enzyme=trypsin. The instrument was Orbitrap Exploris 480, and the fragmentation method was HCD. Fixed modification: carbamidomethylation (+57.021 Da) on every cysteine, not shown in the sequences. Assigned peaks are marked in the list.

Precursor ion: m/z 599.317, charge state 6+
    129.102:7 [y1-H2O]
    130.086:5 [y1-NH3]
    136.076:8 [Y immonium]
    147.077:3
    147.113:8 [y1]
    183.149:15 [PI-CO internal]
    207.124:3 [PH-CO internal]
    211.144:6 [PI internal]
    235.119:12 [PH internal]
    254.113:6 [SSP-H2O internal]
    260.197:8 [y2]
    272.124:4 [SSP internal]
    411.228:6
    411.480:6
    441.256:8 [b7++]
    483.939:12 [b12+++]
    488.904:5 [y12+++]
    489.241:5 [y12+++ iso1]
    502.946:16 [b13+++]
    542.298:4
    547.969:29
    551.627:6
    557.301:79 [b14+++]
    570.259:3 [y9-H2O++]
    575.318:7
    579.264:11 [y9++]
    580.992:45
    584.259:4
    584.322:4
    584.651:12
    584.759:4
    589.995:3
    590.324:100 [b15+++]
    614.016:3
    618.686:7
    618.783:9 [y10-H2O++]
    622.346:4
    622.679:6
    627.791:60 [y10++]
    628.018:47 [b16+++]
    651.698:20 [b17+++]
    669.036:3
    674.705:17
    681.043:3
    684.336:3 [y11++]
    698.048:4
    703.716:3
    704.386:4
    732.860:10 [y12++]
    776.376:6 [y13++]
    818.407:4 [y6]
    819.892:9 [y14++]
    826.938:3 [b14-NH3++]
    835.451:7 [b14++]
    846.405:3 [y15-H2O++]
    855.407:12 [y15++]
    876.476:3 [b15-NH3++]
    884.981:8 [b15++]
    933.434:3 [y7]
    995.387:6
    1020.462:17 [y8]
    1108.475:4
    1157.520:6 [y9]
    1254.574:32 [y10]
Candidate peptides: {"RPRRSLDSPRLDGYVLASSPIPHSDWNEELK": "very high, 99%"}
PTMs: none | Monoisotopic mass: 3589.8390 Da | Share of listed intensity explained: 75% | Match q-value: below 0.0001 | Order taken from the database: R1-D7, S8-D12, W26-E29